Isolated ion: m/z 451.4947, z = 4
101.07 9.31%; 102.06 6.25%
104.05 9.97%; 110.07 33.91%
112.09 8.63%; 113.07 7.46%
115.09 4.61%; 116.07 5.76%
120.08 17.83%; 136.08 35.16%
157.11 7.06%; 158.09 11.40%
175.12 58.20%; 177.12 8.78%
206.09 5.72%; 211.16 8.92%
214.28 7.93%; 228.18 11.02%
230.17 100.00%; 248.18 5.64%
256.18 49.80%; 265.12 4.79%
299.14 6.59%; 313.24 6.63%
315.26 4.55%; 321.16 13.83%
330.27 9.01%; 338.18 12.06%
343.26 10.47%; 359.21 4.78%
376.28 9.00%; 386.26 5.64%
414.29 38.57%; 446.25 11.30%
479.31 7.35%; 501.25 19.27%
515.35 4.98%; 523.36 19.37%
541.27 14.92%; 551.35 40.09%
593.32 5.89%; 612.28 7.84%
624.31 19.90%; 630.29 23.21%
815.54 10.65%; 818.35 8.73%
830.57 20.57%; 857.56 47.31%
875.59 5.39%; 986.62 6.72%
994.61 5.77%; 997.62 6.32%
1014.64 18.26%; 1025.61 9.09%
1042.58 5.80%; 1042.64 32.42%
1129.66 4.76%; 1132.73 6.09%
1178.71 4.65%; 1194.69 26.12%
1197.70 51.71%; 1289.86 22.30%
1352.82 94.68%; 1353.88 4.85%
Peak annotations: 175.12 -> y1 | 338.18 -> y2 | 501.25 -> y3 | 630.29 -> y4 | 818.35 -> y6 | 256.18 -> b2 | 177.12 -> b3^2 | 857.56 -> b5 | 1042.64 -> b7 | 157.11 -> y1-18 | 158.09 -> y1-17 | 321.16 -> y2-17 | 612.28 -> y4-18 | 120.08 -> b2-17^2 | 1025.61 -> b7-17 | 228.18 -> a2 | 1014.64 -> a7 | 101.07 -> immonium Q | 102.06 -> immonium E | 104.05 -> immonium M | 112.09 -> immonium R-17 | 136.08 -> immonium Y | 230.17 -> whole tag
Proposed sequence: RVPFK(tmt)QGMEYYR
ID confidence: confident, 99%
Formula: C80[13C]4H128N21[15N]O20S
Theoretical neutral mass: 1801.9500 Da
Share of listed intensity explained: 48%
Bond coverage: 9 of 11
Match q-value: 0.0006
Protein match: Acylamino-acid-releasing enzyme (APEH, P13798)
Location: 677-688
Protein's organism: Homo sapiens
Observed mass: 1801.950 Da
Residues whose order the peaks leave open: R1-V2, F4-K5

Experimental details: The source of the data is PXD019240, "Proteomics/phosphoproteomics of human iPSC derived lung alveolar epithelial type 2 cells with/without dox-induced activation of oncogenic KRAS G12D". Taxonomy: Homo sapiens. Sample details: strain: iPSC line with NKX2-1 GFP and SFTPC tdTomato reporters; material: iPSC-derived alveolar epithelial type 2 cells; genotype: doxycycline-inducible KRAS G12D in AAVS1; extract: whole proteome; tmt mix: doxycycline vs vehicle. The protease here was trypsin. The instrument in this experiment was Q Exactive HF-X. Fragments with a clear isotope pattern were recalculated as singly charged ions.